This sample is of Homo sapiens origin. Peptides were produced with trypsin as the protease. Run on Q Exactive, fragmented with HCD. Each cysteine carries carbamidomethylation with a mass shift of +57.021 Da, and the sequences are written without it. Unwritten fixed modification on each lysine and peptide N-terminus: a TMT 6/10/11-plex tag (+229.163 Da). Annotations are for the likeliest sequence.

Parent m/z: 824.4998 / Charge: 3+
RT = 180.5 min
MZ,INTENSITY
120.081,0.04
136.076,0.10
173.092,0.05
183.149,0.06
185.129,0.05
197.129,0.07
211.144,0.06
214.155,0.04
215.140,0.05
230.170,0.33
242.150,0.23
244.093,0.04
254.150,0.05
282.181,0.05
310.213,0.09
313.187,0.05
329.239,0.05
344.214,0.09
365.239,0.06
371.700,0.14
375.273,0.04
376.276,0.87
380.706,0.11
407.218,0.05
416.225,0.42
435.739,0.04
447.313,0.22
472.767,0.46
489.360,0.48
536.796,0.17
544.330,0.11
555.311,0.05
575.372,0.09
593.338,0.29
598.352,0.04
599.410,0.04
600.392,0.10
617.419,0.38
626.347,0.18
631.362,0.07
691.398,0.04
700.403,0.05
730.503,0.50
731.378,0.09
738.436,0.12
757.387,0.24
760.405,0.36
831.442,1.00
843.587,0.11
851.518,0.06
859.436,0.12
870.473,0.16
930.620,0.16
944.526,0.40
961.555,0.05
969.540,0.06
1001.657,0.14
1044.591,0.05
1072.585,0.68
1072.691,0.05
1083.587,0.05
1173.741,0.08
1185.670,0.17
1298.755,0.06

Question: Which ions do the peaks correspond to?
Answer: 173.092 int(TA); 185.129 int(AL); 197.129 int(LT-H2O); 214.155 int(LQ-CO); 215.140 int(LT); 230.170 intact tag; 242.150 int(LQ); 313.187 int(ALQ); 329.239 b1; 376.276 y1; 489.360 y2; 544.330 b3; 599.410 y3-H2O; 600.392 y3-NH3; 617.419 y3; 631.362 b4; 730.503 y4; 760.405 b5; 831.442 b6; 843.587 y5; 930.620 y6; 944.526 b7; 1001.657 y7; 1044.591 a8; 1072.585 b8; 1072.691 y8; 1173.741 y9; 1185.670 b9; 1298.755 b10

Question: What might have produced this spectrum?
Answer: VSQSEALQILTAASILQIK [very strong, 99%]

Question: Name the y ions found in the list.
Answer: y1, y2, y3, y4, y5, y6, y7, y8 and y9.

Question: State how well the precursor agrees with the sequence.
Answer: The calculated value is m/z 824.4998, and the resulting error is 0.0 ppm.

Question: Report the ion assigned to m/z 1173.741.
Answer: The ion observed at m/z 1173.741 is y9. It represents the last 9 residues (TAASILQIK), charge 1+.